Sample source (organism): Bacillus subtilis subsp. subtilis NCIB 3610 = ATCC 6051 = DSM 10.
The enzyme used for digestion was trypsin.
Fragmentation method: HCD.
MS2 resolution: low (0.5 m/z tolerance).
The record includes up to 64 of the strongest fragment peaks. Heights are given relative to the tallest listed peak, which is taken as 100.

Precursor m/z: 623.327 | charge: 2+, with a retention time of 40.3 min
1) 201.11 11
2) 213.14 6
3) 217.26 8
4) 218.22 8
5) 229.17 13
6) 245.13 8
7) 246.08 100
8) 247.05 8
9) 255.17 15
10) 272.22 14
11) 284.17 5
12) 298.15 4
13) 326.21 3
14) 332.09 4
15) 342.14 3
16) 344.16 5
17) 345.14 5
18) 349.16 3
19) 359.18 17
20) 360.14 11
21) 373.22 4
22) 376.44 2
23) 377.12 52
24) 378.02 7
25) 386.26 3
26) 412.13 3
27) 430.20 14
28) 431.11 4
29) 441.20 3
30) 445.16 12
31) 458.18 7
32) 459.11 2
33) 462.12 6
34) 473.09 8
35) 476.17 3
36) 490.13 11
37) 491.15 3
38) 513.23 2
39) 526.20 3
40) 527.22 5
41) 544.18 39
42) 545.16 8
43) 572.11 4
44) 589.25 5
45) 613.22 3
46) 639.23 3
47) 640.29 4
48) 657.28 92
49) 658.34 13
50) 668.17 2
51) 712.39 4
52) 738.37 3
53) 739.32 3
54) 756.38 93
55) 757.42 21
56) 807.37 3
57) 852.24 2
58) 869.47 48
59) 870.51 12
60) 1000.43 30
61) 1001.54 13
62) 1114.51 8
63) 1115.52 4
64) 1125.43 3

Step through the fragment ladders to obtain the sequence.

Given a precursor m/z of 623.327 and a charge of 2+, the neutral mass equals 1244.639 Da.

y series, read from the C-terminus, starting from water plus a proton (19.018):
y2 272.22: +253.20 = perhaps P + R (order unknown)
y3 373.22: +101.00 = T
y4 430.20: +56.98 = G
y5 544.18: +113.98 = N
y6 657.28: +113.10 = L/I
y7 756.38: +99.10 = V
y8 869.47: +113.09 = L/I
y9 1000.43: +130.96 = M
y10 1114.51: +114.08 = N
From the end of the y ladder to the whole peptide (MH+): 131.14 = M

In the b series, reading runs from the N-terminus and begins at a proton (1.007):
b2 246.08: +245.07 = perhaps M + N (order unknown)
b3 377.12: +131.04 = M
b4 490.13: +113.01 = L/I
b5 589.25: +99.12 = V

Reading, N- to C-terminus: MNMLVLNGT(253.20 Da) (unresolved stretches are given as masses). L is written for L/I.

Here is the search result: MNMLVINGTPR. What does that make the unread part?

PR weighs 253.154, for the gap of 253.20.
Its calculated mass is 1244.637 Da, and the precursor gives 1244.639.

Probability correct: 0.99
Annotated peaks:
246.08 → b2+
756.38 → y7+
657.28 → y6+
377.12 → b3+
869.47 → y8+
544.18 → y5+
1000.43 → y9+
757.42 → y7+ M+1
359.18 → b3-H2O+
255.17 → y2-NH3+
430.20 → y4+
272.22 → y2+
658.34 → y6+ M+1
1001.54 → y9+ M+1
870.51 → y8+ M+1
490.13 → b4+
545.16 → y5+ M+1
473.09 → b4-NH3+
1114.51 → y10+
378.02 → b3+ M+1
462.12 → a4+
589.25 → b5+
527.22 → y5-NH3+
640.29 → y6-NH3+
1115.52 → y10+ M+1
373.22 → y3+
431.11 → y4+ M+1
572.11 → b5-NH3+
738.37 → y7-H2O+
349.16 → a3+
526.20 → y5-H2O+
491.15 → b4+ M+1
639.23 → y6-H2O+
412.13 → y4-H2O+